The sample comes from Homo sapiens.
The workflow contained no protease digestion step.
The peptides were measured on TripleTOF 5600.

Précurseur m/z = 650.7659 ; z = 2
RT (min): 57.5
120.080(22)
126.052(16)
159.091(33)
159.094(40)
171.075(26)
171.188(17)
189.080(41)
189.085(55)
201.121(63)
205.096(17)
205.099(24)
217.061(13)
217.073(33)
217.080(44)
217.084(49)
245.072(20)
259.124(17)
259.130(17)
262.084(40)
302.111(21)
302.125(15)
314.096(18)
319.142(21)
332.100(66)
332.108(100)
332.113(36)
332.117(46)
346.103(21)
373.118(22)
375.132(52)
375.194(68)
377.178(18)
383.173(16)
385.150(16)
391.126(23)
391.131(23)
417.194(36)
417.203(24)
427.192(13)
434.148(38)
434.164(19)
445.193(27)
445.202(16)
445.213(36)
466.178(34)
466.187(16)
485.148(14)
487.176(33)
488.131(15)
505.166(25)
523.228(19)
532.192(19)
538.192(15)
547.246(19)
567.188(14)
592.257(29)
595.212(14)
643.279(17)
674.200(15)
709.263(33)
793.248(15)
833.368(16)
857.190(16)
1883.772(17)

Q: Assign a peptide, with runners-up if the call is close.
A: SEDLFNEM[Oxidation]NW
Estimated confidence: confident
Could also be: -

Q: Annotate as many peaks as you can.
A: 120.080 = Imm-F; 159.091 = Imm-W; 189.085 = a_2+; 205.096 = y_1+; 217.080 = b_2+; 302.111 = y_2-NH3+; 314.096 = b_3-H2O+; 319.142 = y_2+; 332.108 = b_3+; 373.118 = NEM[Oxidation]-H2O internal; 391.126 = NEM[Oxidation] internal; 417.194 = a_4+; 445.193 = b_4+; 466.178 = y_3+; 505.166 = NEM[Oxidation]N internal; 538.192 = FNEM[Oxidation] internal; 592.257 = b_5+; 595.212 = y_4+; 709.263 = y_5+

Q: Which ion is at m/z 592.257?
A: m/z 592.257 corresponds to b_5+, i.e. the first 5 residues (SEDLF), charge 1+.

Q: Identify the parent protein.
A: Inositol 1,4,5-trisphosphate-gated calcium channel ITPR1 (ITPR1, Q14643), residues 2255 to 2264.

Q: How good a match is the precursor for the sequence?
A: Since the calculated m/z is 650.7612, the error works out to +7.3 ppm.